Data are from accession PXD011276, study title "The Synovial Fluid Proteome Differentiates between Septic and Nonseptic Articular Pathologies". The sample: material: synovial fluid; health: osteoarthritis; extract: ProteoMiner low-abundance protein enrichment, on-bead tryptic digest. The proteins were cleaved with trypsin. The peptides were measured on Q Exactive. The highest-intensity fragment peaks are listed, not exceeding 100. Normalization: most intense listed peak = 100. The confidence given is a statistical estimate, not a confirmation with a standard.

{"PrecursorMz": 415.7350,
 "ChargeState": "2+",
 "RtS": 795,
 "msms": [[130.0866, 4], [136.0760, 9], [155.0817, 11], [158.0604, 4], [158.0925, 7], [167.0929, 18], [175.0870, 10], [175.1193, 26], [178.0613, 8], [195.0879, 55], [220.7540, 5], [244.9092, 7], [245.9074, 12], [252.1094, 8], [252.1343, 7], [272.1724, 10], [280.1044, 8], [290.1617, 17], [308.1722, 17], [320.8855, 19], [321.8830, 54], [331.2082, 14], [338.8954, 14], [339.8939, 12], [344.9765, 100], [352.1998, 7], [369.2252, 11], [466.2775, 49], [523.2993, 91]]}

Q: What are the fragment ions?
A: 175.1193 (y1), 272.1724 (y2), 369.2252 (y3), 466.2775 (y4), 523.2993 (y5), 308.1722 (b3), 158.0925 (y1-NH3), 352.1998 (y3-NH3), 290.1617 (b3-H2O), 252.1094 (int. GHG), 252.1343 (int. GPP)

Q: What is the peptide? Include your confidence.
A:
* LGHGPPPR, very strong, 99%

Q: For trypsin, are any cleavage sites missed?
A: No.

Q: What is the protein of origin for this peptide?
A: Histidine-rich glycoprotein (hrg, A0A915VF08), residues 413 to 420.

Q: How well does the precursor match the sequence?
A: The calculated m/z equals 415.7352; accordingly, the error equals -0.5 ppm.

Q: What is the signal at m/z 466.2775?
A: The peak at m/z 466.2775 is y4: the last 4 residues (PPPR), charge 1+.